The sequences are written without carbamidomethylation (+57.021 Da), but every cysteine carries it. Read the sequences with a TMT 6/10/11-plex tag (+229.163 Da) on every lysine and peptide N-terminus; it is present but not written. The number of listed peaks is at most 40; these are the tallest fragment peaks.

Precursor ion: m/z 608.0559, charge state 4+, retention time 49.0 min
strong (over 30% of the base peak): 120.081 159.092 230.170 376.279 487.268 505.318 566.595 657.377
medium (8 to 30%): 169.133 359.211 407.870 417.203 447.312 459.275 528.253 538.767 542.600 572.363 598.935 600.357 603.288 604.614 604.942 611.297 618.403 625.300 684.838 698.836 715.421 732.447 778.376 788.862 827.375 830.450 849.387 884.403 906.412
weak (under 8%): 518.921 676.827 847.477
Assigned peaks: 376.279 [y1] | 505.318 [y2] | 618.403 [y3] | 732.447 [y4] | 847.477 [y5] | 788.862 [y10++] | 359.211 [b1] | 487.268 [b2] | 600.357 [b3] | 657.377 [b4] | 715.421 [y4-NH3] | 830.450 [y5-NH3] | 459.275 [a2] | 572.363 [a3] | 120.081 [F immonium] | 159.092 [W immonium] | 230.170 [whole tag]
Proposed sequence: EQLGPVTQEFWDNLEK with a calcium ion in place of two protons (+37.947 Da) (unlocalised)
Certainty: fairly high

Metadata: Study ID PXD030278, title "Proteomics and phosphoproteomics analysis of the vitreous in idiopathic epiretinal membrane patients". The specimen is from Homo sapiens. Experimental condition: material: vitreous humor. Proteolysis: trypsin. Mass spectrometer: Orbitrap Exploris 480. Fragmentation method: HCD.